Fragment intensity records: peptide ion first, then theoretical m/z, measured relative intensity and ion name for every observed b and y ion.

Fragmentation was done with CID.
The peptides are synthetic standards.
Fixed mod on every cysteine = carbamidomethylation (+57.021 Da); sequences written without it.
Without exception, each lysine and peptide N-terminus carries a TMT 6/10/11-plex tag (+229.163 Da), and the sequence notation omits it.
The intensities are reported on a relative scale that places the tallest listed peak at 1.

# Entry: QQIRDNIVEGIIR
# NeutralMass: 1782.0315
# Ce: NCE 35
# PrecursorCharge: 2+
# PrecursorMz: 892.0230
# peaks
{343.71, 0.120} "y6^2+"
{358.23, 0.090} "b1"
{400.26, 0.040} "y7^2+"
{458.31, 0.330} "y4"
{486.29, 0.030} "b2"
{492.77, 0.030} "b6^2+"
{587.35, 0.020} "y5"
{592.84, 0.040} "y10^2+"
{598.85, 0.050} "b8^2+"
{599.37, 0.110} "b3"
{649.38, 0.100} "y11^2+"
{663.37, 0.180} "b9^2+"
{686.42, 0.040} "y6"
{691.88, 0.150} "b10^2+"
{713.41, 0.170} "y12^2+"
{748.43, 0.160} "b11^2+"
{799.50, 0.100} "y7"
{804.97, 0.470} "b12^2+"
{870.50, 1.000} "b5"
{913.55, 0.420} "y8"
{1028.57, 0.110} "y9"
{1097.63, 0.030} "b7"
{1196.69, 0.070} "b8"
{1297.76, 0.090} "y11"
{1325.74, 0.330} "b9"
{1425.82, 0.020} "y12"
{1608.93, 0.050} "b12"

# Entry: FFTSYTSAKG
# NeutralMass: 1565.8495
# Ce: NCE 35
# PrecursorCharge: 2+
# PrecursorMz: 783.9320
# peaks
{377.24, 0.260} "b1"
{428.24, 0.010} "y6^2+"
{433.30, 0.140} "y2"
{504.33, 0.130} "y3"
{524.31, 0.220} "b2"
{591.37, 0.230} "y4"
{595.82, 0.030} "y9^2+"
{625.35, 0.200} "b3"
{692.41, 0.290} "y5"
{712.39, 0.170} "b4"
{746.42, 1.000} "b9^2+"
{855.48, 0.170} "y6"
{875.45, 0.130} "b5"
{942.51, 0.260} "y7"
{976.50, 0.130} "b6"
{1043.56, 0.320} "y8"
{1063.53, 0.070} "b7"
{1134.57, 0.060} "b8"
{1190.63, 0.330} "y9"

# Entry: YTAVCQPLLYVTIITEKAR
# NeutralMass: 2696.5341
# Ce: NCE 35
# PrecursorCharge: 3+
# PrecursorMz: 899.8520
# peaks
{302.21, 0.052} "y3^2+"
{393.23, 0.086} "b1"
{417.26, 0.052} "y5^2+"
{473.80, 0.241} "y6^2+"
{494.28, 0.086} "b2"
{530.34, 0.086} "y7^2+"
{565.32, 0.396} "b3"
{580.86, 0.121} "y8^2+"
{603.41, 0.155} "y3"
{630.40, 0.121} "y9^2+"
{664.39, 0.500} "b4"
{711.93, 0.345} "y10^2+"
{732.46, 0.241} "y4"
{768.47, 0.362} "y11^2+"
{824.42, 0.621} "b5"
{833.50, 0.466} "y5"
{873.54, 0.655} "y13^2+"
{937.57, 0.138} "y14^2+"
{946.59, 0.586} "y6"
{952.48, 1.000} "b6"
{1017.58, 0.414} "y15^2+"
{1049.53, 0.052} "b7"
{1059.67, 0.259} "y7"
{1067.12, 0.155} "y16^2+"
{1102.64, 0.190} "y17^2+"
{1153.16, 0.293} "y18^2+"
{1160.72, 0.689} "y8"
{1162.61, 0.259} "b8"
{1226.70, 0.362} "b17^2+"
{1259.79, 0.345} "y9"
{1262.22, 0.259} "b18^2+"
{1275.70, 0.241} "b9"
{1422.85, 0.310} "y10"
{1438.76, 0.086} "b10"
{1535.94, 0.138} "y11"
{1537.83, 0.052} "b11"
{1638.88, 0.034} "b12"
{1649.02, 0.034} "y12"
{1746.07, 0.069} "y13"
{1874.13, 0.017} "y14"

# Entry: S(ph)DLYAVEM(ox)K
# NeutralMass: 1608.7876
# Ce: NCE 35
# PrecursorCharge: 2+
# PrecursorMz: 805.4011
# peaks
{376.28, 0.290} "y1"
{397.17, 0.210} "b1"
{512.20, 0.700} "b2"
{523.31, 0.320} "y2"
{607.32, 0.020} "y8^2+"
{625.28, 0.480} "b3"
{652.35, 0.510} "y3"
{751.42, 0.400} "y4"
{788.34, 0.770} "b4"
{822.46, 0.690} "y5"
{859.38, 0.420} "b5"
{958.45, 0.570} "b6"
{985.52, 0.570} "y6"
{1087.49, 0.410} "b7"
{1098.61, 1.000} "y7"
{1213.63, 0.370} "y8"
{1234.53, 0.090} "b8"

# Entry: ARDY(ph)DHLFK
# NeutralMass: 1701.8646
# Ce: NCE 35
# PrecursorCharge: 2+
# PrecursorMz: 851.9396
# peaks
{376.28, 0.130} "y1"
{444.76, 0.010} "y5^2+"
{457.31, 0.030} "b2"
{465.70, 0.020} "b5^2+"
{523.34, 0.200} "y2"
{572.34, 0.110} "b3"
{623.79, 0.040} "y7^2+"
{636.43, 0.070} "y3"
{664.31, 0.050} "b8^2+"
{701.84, 0.100} "y8^2+"
{773.49, 1.000} "y4"
{815.37, 0.050} "b4"
{930.39, 0.790} "b5"
{1067.45, 0.100} "b6"
{1131.54, 0.090} "y6"
{1180.53, 0.110} "b7"
{1246.57, 0.060} "y7"
{1327.60, 0.080} "b8"